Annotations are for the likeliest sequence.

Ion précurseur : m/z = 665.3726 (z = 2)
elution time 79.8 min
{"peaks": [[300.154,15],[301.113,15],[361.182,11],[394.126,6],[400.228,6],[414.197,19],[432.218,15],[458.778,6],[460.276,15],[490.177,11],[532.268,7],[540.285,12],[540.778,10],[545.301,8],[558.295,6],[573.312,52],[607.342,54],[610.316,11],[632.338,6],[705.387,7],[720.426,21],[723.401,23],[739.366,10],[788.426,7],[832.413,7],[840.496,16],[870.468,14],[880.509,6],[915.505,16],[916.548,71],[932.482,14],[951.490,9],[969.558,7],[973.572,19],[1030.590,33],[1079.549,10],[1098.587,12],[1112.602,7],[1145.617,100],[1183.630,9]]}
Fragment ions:
  300.154 b3
  414.197 b5
  458.778 y8²⁺
  460.276 y4
  573.312 y11²⁺
  607.342 y5
  610.316 b7
  705.387 b8-H2O
  720.426 y6
  723.401 b8
  870.468 b9
  916.548 y8
  973.572 y9
  1030.590 y10
  1112.602 b11
  1145.617 y11
  1183.630 b12
Rank 1: AIDGGPVIFELAK [very strong, 99%]
Formula: C62H100N14O18
Calculated monoisotopic mass: 1328.7340 Da
Mass error: -2.5 ppm
Explained intensity: 68%
Cleavages seen: 9 of 12
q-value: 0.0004
Measured neutral mass: 1328.731 Da
Order not shown by the fragments: A1-I2, P6-V7, E10-L11

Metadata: The protease used was trypsin. The peptide ions were fragmented by CID; the mass spectrometer was LTQ Orbitrap Velos.